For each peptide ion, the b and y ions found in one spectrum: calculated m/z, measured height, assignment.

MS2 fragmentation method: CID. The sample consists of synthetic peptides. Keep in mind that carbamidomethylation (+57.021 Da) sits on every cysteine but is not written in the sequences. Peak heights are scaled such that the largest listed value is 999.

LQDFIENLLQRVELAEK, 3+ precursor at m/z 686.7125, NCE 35
242.150 117 b2
276.155 4 y2
295.163 1 y5++
347.193 6 y3
357.177 67 b3
422.748 12 y7++
460.277 24 y4
504.245 32 b4
543.319 17 y9++
589.319 23 y5
617.329 28 b5
656.883 54 y11++
688.388 1 y6
721.404 186 y12++
735.409 6 b12++
746.372 10 b6
777.946 339 y13++
799.930 5 b13++
844.489 5 y7
851.480 408 y14++
856.473 3 b14++
860.415 3 b7
891.991 7 b15++
908.994 999 y15++
956.512 16 b16++
972.547 1 y8
973.023 171 y16++
973.499 171 b8
1085.631 1 y9
1086.583 6 b9
1198.715 1 y10
1214.642 3 b10
1312.758 1 y11
1370.743 1 b11
1441.801 1 y12
1469.811 1 b12
1598.854 1 b13
1782.975 1 b15

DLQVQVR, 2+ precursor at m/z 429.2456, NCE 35
175.119 158 y1
229.118 380 b2
251.161 3 y4++
274.187 238 y2
315.190 541 y5++
357.177 406 b3
371.732 45 y6++
402.246 580 y3
456.245 309 b4
501.314 999 y4
584.304 115 b5
629.373 897 y5
683.372 166 b6
742.457 1 y6

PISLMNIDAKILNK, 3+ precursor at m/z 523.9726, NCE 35
147.113 1 y1
211.144 86 b2
244.166 9 y4++
261.156 23 y2
298.176 25 b3
308.213 8 y5++
343.732 145 y6++
374.240 28 y3
401.245 23 y7++
411.260 32 b4
457.787 20 y8++
487.324 64 y4
514.809 65 y9++
542.297 28 b10++
542.301 28 b5
580.329 143 y10++
598.839 15 b11++
615.419 30 y5
636.871 92 y11++
655.381 20 b12++
656.344 83 b6
680.387 999 y12++
686.456 46 y6
712.403 16 b13++
736.929 123 y13++
769.428 14 b7
801.483 82 y7
884.455 43 b8
914.567 15 y8
955.492 6 b9
1028.610 16 y9
1083.587 3 b10
1159.650 7 y10
1196.671 3 b11
1272.734 1 y11
1309.755 1 b12
1359.766 1 y12